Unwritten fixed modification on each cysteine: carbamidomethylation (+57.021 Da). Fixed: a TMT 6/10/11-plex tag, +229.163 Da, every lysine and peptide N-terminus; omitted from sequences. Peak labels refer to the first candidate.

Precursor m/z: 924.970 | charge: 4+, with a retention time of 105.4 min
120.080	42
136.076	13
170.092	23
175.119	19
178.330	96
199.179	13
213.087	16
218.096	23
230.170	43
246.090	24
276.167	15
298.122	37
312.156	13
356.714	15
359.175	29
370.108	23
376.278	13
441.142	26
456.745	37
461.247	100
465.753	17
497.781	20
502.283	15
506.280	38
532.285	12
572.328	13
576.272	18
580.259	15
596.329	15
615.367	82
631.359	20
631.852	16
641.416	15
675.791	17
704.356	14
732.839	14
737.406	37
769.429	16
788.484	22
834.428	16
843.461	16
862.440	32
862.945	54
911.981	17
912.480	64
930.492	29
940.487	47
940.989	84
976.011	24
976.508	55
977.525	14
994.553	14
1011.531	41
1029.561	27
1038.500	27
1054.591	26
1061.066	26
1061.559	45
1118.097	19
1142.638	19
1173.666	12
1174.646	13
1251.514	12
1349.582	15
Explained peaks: 175.119 = y1, 276.167 = y2, 737.406 = y7, 1038.500 = y10, 502.283 = b3, 615.367 = b4, 843.461 = b6, 930.492 = b7, 1029.561 = b8, 1142.638 = b9, 834.428 = y8-H2O, 912.480 = b7-H2O, 120.080 = imm. F, 230.170 = intact tag
Match: ASNLPMSVIIVGVGGADFEAMEQLDADGGPLHTR
Match confidence: fairly high, 90%
PTMs: only the fixed ones
Cleavages seen: 10 of 33
From protein: Copine-1 (CPNE1, Q99829)
Position in protein: 438-471
Protein's organism: Homo sapiens

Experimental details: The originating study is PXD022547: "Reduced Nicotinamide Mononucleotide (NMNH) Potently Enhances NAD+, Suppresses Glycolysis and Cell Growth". The sample is from Homo sapiens. Proteins extracted in 8 M urea, reduced, alkylated, trypsin digested 14 h, TMT sixplex labelled, pooled, desalted, HPLC fractionated; nano-LC-MS/MS on Orbitrap Fusion Lumos in data-dependent acquisition. Experimental condition: material: cultured cells. Cleaved with trypsin. Note that the data were acquired on Orbitrap Fusion Lumos with HCD fragmentation.